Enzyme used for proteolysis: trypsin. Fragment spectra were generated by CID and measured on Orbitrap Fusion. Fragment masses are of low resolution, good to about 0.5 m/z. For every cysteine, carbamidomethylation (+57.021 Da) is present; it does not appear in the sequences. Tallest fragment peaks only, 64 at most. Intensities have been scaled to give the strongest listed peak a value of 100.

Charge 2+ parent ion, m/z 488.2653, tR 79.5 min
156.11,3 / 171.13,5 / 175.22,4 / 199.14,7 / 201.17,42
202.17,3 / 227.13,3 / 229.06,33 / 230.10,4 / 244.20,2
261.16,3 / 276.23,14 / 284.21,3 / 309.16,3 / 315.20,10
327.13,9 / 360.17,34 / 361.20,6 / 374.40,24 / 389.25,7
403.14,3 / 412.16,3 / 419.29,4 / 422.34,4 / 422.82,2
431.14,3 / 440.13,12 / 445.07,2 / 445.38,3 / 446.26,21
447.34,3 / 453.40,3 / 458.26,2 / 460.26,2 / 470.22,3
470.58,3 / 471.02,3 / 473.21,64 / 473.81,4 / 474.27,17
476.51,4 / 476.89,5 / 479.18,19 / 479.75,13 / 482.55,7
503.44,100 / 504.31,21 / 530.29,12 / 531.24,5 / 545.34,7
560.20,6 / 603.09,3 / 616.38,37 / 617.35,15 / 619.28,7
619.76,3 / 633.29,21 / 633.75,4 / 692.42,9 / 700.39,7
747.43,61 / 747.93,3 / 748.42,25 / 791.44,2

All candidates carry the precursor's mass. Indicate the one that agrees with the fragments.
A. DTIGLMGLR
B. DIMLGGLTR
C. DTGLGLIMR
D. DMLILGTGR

B, DIMLGGLTR. Matched b and y ions per candidate: 3 for A, 15 for B, 3 for C and 7 for D.

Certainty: 99%
Peak identities: y1 175.22, y2 276.23, y3 389.25, y4 446.26, y5 503.44, y6 616.38, y7 747.43, y7^2+ 374.40, b2 229.06, b3 360.17, b4 473.21, b5 530.29, b7 700.39, a2 201.17, precursor-H2O^2+ 479.18, b3 isotope 361.20, y4 isotope 447.34, y5 isotope 504.31, b5 isotope 531.24, y6 isotope 617.35